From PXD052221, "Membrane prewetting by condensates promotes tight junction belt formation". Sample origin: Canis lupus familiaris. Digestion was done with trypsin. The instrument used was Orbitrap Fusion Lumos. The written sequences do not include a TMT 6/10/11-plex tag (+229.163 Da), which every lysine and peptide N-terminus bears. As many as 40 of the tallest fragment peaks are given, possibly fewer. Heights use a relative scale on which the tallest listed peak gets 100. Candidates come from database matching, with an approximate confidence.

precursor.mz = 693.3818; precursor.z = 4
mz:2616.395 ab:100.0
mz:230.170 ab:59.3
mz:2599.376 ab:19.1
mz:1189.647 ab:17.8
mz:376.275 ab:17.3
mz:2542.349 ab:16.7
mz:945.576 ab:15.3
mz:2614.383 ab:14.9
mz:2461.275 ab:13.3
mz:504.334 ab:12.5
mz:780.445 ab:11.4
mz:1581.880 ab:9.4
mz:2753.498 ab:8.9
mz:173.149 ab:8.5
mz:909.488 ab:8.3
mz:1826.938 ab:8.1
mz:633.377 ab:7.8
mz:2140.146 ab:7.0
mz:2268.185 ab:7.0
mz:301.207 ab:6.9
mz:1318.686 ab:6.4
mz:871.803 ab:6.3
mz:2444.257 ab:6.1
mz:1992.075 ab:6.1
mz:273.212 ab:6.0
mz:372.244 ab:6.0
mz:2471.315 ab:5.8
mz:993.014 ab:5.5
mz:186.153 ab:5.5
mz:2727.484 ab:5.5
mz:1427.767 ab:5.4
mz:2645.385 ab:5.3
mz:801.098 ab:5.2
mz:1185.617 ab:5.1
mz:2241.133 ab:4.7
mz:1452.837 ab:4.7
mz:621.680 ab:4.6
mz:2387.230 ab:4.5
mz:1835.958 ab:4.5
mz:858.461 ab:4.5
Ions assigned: 230.170 = tag ion, 1189.647 = b7, 376.275 = y1, 945.576 = b5, 504.334 = y2, 780.445 = y4, 1581.880 = y8, 909.488 = y5, 633.377 = y3, 301.207 = b1, 1318.686 = b8, 273.212 = a1, 372.244 = b2, 1452.837 = y7
Plausible peptides:
1. AATKDEDEWKEFEQK 99%
Modified residues: only the fixed ones
Chemical formula: C113[13C]16H200N24[15N]4O38
Calculated mass: 2769.4997 Da
Precursor mass error: -0.6 ppm
Share of listed intensity explained: 40%
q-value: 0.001
Source protein: CDV3 homolog (CDV3, A0A8C0Z4G4)
Residues the ladder does not order: T3-D5, E6-D7, W9-K10